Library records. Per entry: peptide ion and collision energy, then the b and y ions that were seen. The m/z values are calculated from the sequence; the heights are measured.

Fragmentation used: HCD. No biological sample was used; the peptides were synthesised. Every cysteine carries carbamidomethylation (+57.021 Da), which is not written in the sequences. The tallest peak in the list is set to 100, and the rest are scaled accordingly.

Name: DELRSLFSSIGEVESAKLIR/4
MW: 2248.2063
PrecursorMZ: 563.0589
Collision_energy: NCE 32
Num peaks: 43
175.119 6 y1
245.077 5 b2
257.635 1 b4^2+
265.195 1 y4^2+
288.203 3 y2
300.713 1 y5^2+
301.151 1 b5^2+
344.229 3 y6^2+
357.693 2 b6^2+
358.161 1 b3
401.287 5 y3
405.575 2 y11^3+
408.751 5 y7^2+
431.227 3 b7^2+
434.586 1 y12^3+
458.285 19 y8^2+
463.596 1 y13^3+
474.743 2 b8^2+
512.619 1 y14^3+
514.262 2 b4
518.259 1 b9^2+
522.806 7 y9^2+
529.382 5 y4
551.317 100 y10^2+
574.801 1 b10^2+
600.419 5 y5
601.294 7 b5
607.859 20 y11^2+
631.358 1 y17^3+
651.375 13 y12^2+
669.053 3 y18^3+
687.451 12 y6
694.891 14 y13^2+
714.378 21 b6
768.425 2 y14^2+
816.494 14 y7
861.446 8 b7
915.562 6 y8
948.479 3 b8
1035.510 6 b9
1044.605 1 y9
1101.626 5 y10
1214.710 1 y11

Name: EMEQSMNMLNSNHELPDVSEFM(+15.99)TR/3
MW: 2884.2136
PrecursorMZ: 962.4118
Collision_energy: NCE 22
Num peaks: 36
175.119 4 y1
261.090 23 b2
390.133 18 b3
423.202 4 y3
443.210 3 y7^2+
518.192 11 b4
549.250 61 y9^2+
570.270 5 y4
605.224 13 b5
605.792 6 y10^2+
699.313 4 y5
736.264 5 b6
738.843 7 y12^2+
786.345 26 y6
795.865 8 y13^2+
838.329 6 b14^2+
839.380 25 y14^2+
850.307 5 b7
885.413 15 y7
894.871 24 b15^2+
896.402 62 y15^2+
952.944 62 y16^2+
981.347 5 b8
1000.440 6 y8
1018.464 32 y17^2+
1050.445 4 b18^2+
1075.486 73 y18^2+
1094.432 6 b9
1097.493 94 y9
1141.006 51 y19^2+
1184.522 100 y20^2+
1210.577 6 y10
1232.017 3 b21^2+
1248.551 38 y21^2+
1313.073 30 y22^2+
1339.620 4 y11

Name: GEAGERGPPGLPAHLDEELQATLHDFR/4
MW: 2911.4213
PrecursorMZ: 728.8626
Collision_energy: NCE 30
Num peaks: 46
175.119 11 y1
187.071 17 b2
258.108 3 b3
287.640 19 y4^2+
322.187 100 y2
344.182 7 y5^2+
377.678 3 b8^2+
394.706 11 y6^2+
430.225 13 y7^2+
437.214 22 y3
454.715 6 b10^2+
494.254 3 y8^2+
511.257 12 b11^2+
550.796 3 y9^2+
559.783 6 b12^2+
574.273 54 y4
575.285 42 y14^3+
595.302 2 b13^2+
600.274 6 b6
631.315 45 y16^3+
657.295 7 b7
663.831 20 b14^2+
687.357 31 y5
720.367 23 y19^3+
720.373 23 b15^2+
737.352 27 y12^2+
777.887 12 b16^2+
788.405 42 y6
793.894 20 y13^2+
842.408 13 b17^2+
859.442 49 y7
862.424 19 y14^2+
864.421 18 b25^3+
897.942 10 y15^2+
906.929 63 b18^2+
908.422 46 b10
946.469 32 y16^2+
963.471 37 b19^2+
987.501 19 y8
1021.506 63 b11
1027.500 13 b20^2+
1031.521 5 y18^2+
1063.019 10 b21^2+
1100.585 3 y9
1189.596 14 b13
1473.697 3 y12

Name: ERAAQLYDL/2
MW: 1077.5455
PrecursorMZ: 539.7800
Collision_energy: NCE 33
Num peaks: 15
132.102 31 y1
247.129 49 y2
278.646 9 b5^2+
286.151 3 b2
335.188 3 b6^2+
357.188 2 b3
410.192 4 y3
416.719 1 b7^2+
428.225 10 b4
474.233 1 b8^2+
523.276 1 y4
556.284 76 b5
669.368 100 b6
832.431 44 b7
947.458 51 b8

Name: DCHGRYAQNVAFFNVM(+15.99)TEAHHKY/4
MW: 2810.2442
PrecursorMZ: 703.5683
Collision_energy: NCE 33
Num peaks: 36
182.081 16 y1
219.115 6 y5^3+
276.065 5 b2
310.176 19 y2
313.627 4 b5^2+
395.158 4 b6^2+
413.124 7 b3
430.677 9 b7^2+
443.214 4 y7^2+
447.235 22 y3
494.706 33 b8^2+
516.732 4 y8^2+
551.728 84 b9^2+
566.266 6 y9^2+
584.294 10 y4
601.262 72 b10^2+
623.288 7 y10^2+
626.246 3 b5
636.781 100 b11^2+
655.331 13 y5
696.822 10 y11^2+
710.315 41 b12^2+
770.356 5 y12^2+
781.376 3 y19^3+
783.849 12 b13^2+
784.374 16 y6
805.875 6 y13^2+
840.870 17 b14^2+
860.347 6 b7
885.421 17 y7
890.405 3 b15^2+
988.405 6 b8
1014.446 3 b17^2+
1032.457 9 y8
1102.448 5 b9
1272.554 4 b11

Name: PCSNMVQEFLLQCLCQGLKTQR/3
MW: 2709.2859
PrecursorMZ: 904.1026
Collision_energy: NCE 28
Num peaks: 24
175.119 20 y1
258.091 53 b2
404.225 15 y3
459.166 19 b4
532.320 19 y4
590.206 21 b5
689.275 18 b6
696.348 16 y11^2+
702.426 17 y6
752.890 18 y12^2+
809.432 19 y13^2+
882.966 23 y14^2+
947.487 26 y15^2+
990.515 27 y8
1011.517 69 y16^2+
1061.051 52 y17^2+
1093.444 23 b9
1126.571 20 y18^2+
1183.593 23 y19^2+
1227.109 100 y20^2+
1263.630 39 y10
1307.124 45 y21^2+
1391.688 27 y11
1504.772 17 y12

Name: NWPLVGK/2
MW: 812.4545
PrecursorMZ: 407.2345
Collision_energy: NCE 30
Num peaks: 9
147.113 14 y1
204.134 23 y2
257.173 8 y5^2+
301.130 7 b2
303.203 36 y3
350.213 2 y6^2+
416.287 13 y4
513.340 100 y5
699.419 11 y6

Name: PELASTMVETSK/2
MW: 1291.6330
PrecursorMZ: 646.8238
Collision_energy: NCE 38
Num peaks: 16
147.113 24 y1
227.103 100 b2
234.145 19 y2
335.193 23 y3
340.187 28 b3
411.224 7 b4
464.235 20 y4
498.256 2 b5
563.304 15 y5
694.344 10 y6
730.344 3 b7
795.392 7 y7
882.424 17 y8
953.461 17 y9
1066.545 12 y10
1195.588 6 y11

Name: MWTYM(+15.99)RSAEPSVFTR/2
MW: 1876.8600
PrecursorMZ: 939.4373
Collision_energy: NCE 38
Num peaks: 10
175.119 50 y1
276.167 6 y2
318.127 38 b2
419.175 23 b3
423.235 7 y3
575.304 8 y10^2+
706.388 100 y6
835.431 7 y7
906.468 26 y8
993.500 41 y9

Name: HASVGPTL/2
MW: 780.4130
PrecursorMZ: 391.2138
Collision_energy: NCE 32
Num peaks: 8
132.102 41 y1
209.103 48 b2
296.135 15 b3
325.666 2 b7^2+
330.202 2 y3
395.204 10 b4
452.225 100 b5
650.326 4 b7

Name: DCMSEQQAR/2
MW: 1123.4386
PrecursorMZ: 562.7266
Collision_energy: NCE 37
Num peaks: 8
175.119 15 y1
246.156 13 y2
276.065 52 b2
374.215 6 y3
502.273 26 y4
631.316 20 y5
718.348 100 y6
849.388 73 y7

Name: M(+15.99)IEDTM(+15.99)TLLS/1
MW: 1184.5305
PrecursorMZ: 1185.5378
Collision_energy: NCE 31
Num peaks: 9
219.134 4 y2
261.127 100 b2
390.169 97 b3
505.196 80 b4
606.244 86 b5
753.279 25 b6
854.327 35 b7
967.411 18 b8
1080.495 3 b9